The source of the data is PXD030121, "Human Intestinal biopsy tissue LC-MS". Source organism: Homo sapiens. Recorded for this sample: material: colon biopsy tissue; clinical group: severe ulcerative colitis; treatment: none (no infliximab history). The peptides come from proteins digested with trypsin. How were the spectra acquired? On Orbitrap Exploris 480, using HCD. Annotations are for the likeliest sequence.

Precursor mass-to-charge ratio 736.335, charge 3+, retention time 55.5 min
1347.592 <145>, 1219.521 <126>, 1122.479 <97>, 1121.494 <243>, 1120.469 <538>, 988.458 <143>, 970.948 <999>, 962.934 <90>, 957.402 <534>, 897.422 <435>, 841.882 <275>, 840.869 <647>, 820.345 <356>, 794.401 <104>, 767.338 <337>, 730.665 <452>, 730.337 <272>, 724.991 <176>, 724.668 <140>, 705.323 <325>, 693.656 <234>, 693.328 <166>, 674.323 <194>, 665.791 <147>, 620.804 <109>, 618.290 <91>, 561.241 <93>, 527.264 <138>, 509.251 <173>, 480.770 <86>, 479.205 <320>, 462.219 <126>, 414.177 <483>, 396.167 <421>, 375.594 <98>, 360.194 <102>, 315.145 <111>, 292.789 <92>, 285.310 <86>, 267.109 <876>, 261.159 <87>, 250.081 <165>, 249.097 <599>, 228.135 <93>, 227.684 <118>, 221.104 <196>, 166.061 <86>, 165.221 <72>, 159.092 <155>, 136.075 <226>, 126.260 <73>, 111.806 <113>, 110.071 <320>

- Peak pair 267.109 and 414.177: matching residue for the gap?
  The spacing comes out at 147.068. That corresponds to phenylalanine (F), residue mass 147.068.

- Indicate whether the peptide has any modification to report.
  Negative.

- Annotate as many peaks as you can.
  970.948: y(15)++ | 267.109: b(2) | 840.869: y(13)++ | 249.097: b(2)-H2O | 1120.469: y(9) | 957.402: y(8) | 414.177: b(3) | 730.665: precursor-NH3+++ | 897.422: y(14)++ | 396.167: b(3)-H2O | 820.345: y(7) | 767.338: y(12)++ | 705.323: y(6) | 110.071: H immonium | 479.205: y(8)++ | 730.337: precursor-H2O+++ | 136.075: Y immonium | 674.323: b(5) | 509.251: b(4)-H2O | 159.092: W immonium | 665.791: y(11)-NH3++ | 1347.592: y(11) | 988.458: b(7) | 527.264: b(4) | 1219.521: y(10) | 315.145: int WQ | 360.194: y(3) | 228.135: int QV | 618.290: y(5) | 261.159: int FI

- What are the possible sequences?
  EHFIFWQVYHDSEEGQR
How sure: confident

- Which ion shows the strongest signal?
  The annotation at m/z 970.948 is y(15)++, which stands for the last 15 residues (FIFWQVYHDSEEGQR), charge 2+.

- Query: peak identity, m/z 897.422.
  m/z 897.422 is assigned as y(14)++, that is, the last 14 residues (IFWQVYHDSEEGQR), charge 2+.